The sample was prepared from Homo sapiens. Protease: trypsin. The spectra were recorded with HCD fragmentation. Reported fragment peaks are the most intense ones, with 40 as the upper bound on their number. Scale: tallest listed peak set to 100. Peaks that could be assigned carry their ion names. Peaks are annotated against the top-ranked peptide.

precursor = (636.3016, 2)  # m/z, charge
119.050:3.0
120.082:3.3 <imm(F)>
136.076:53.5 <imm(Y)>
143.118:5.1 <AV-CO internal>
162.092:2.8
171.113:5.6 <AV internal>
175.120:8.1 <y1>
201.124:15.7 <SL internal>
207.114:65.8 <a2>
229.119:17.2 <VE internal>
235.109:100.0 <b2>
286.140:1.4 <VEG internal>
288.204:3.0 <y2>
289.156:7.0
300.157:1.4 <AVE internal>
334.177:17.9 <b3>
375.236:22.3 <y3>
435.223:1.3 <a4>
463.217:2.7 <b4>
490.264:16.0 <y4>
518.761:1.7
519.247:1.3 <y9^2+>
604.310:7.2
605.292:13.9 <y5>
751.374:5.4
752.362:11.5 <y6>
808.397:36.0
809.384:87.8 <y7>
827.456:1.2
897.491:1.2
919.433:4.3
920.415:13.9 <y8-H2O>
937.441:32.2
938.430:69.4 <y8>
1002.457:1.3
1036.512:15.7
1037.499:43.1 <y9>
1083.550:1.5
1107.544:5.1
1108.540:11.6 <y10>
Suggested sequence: YAVEGFN(+0.98)DSLR, 98%
Error: +4.5 ppm; Bonds covered: 10 of 10; Source protein: Dehydrogenase/reductase SDR family member 9 (DHRS9, Q9BPW9); Residues: 181-191; Measured neutral mass: 1270.589 Da; Residues the ladder does not order: none